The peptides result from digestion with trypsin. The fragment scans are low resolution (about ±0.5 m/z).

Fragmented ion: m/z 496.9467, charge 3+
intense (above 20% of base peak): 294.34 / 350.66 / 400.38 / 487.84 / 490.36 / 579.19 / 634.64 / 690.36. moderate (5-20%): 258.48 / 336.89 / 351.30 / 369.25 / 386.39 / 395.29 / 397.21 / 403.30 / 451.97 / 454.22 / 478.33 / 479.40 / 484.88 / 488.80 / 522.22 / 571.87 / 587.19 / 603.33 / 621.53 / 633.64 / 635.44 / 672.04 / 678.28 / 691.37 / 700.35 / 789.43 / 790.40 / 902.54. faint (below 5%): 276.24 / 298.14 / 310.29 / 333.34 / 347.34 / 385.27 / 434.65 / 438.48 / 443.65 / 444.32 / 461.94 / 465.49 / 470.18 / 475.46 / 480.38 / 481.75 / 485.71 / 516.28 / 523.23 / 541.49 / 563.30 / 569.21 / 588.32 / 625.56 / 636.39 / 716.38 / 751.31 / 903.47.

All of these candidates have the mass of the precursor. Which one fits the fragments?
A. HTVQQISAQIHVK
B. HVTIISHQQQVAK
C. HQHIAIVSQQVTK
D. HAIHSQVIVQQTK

C (HQHIAIVSQQVTK). Matches (b and y ions) = 3 for A, 5 for B, 20 for C and 6 for D.

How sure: 0.99
Peak labels: y5 (603.33); y6 (690.36); y7 (789.43); y7^2+ (395.29); y8 (902.54); b4 (516.28); b5 (587.19); b5^2+ (294.34); b6 (700.35); b6^2+ (350.66); b7^2+ (400.38); b10^2+ (571.87); b12^2+ (672.04); y6-H2O^2+ (336.89); b5 isotope (588.32); y6 isotope (691.37); y7 isotope (790.40); y8 isotope (903.47)